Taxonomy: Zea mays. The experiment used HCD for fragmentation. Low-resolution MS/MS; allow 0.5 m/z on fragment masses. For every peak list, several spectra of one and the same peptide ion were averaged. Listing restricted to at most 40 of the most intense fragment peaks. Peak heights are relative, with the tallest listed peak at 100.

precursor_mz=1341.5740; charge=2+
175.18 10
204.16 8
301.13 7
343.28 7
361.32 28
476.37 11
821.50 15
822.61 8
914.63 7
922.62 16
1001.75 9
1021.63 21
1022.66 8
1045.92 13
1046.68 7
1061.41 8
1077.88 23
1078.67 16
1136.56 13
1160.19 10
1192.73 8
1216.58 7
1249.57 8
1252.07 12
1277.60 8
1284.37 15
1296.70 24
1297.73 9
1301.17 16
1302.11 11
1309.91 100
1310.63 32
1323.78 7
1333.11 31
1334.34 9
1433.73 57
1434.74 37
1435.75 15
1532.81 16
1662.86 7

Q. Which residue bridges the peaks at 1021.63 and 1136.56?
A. Between the peaks lies a gap of 114.93, matching aspartate (D), for which the residue mass is 115.03.

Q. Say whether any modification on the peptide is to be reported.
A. Yes, it has oxidation on M11 and carbamidomethylation on C15.

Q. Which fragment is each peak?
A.
175.18	y1
361.32	y3
476.37	y4
821.50	y7
922.62	y8
1021.63	y9
1136.56	y10
1296.70	y11
1433.73	y12
1532.81	y13
1077.88	y19^2
1284.37	y24^2
1249.57	b13
343.28	y3-18
1662.86	y14-17
822.61	y7 13C
1022.66	y9 13C
1297.73	y11 13C
1434.74	y12 13C

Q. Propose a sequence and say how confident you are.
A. DALGGDAQGAM(ox)FVHC(cam)DVTSEEDVSR
Match probability: 0.99
Could also be: none

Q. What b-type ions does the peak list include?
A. b13.